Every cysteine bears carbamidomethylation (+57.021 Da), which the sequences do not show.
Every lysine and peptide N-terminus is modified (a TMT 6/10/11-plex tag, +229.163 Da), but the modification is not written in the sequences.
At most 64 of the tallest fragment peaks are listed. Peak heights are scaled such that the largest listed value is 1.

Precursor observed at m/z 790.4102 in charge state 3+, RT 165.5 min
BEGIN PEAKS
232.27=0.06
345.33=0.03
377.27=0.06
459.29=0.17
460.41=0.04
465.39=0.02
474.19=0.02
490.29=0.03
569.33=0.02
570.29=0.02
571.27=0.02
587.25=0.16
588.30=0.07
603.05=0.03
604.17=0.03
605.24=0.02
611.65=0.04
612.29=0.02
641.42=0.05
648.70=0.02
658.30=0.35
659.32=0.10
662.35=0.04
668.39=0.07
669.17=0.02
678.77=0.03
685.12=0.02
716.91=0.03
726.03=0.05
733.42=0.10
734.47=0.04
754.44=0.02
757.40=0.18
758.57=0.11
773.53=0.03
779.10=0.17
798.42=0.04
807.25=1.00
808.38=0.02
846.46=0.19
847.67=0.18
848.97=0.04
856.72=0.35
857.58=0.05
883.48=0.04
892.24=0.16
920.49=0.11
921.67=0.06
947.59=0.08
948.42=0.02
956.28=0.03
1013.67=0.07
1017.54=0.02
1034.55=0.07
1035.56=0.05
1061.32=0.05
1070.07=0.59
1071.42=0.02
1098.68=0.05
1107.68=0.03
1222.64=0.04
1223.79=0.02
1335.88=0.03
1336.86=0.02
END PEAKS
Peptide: VDAFALTCDLNYVAQNLGR
Match probability: 99%
Lower-ranked matches: none found
Theoretical neutral mass: 2368.2048 Da
Bonds covered: 14 of 18
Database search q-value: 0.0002
Protein match: DExH-box ATP-dependent RNA helicase DExH14 (PAPYR_865, A0ABQ8UVX9)
Taxon: Paratrimastix pyriformis
Precursor neutral mass: 2368.209 Da
Stretches of unproven order: V1-F4, G18-R19
Annotated peaks: y2 = 232.27 | y3 = 345.33 | y4 = 459.29 | y5 = 587.25 | y6 = 658.30 | y7 = 757.40 | y8 = 920.49 | y9 = 1034.55 | b4 = 662.35 | b5 = 733.42 | b6 = 846.46 | b7 = 947.59 | b8 = 1107.68 | b9 = 1222.64 | b10^2 = 668.39 | b12^2 = 807.25 | b13^2 = 856.72 | b14^2 = 892.24 | y5-H2O = 569.33 | y5-NH3 = 570.29 | y6-NH3 = 641.42 | y9-NH3 = 1017.54 | y4 isotope = 460.41 | y5 isotope = 588.30 | y6 isotope = 659.32 | b5 isotope = 734.47 | y7 isotope = 758.57 | y8 isotope = 921.67 | b7 isotope = 948.42 | y9 isotope = 1035.56 | b9 isotope = 1223.79

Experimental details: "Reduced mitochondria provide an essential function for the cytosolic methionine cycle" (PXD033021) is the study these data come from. This one is from Paratrimastix pyriformis. Recorded for this sample: material: cells; tmt channels: differential centrifugation subcellular fractions (LOPIT). Protease for the digest: trypsin. Acquisition: CID on Orbitrap Fusion. Expect fragment mass errors of up to 0.5 m/z.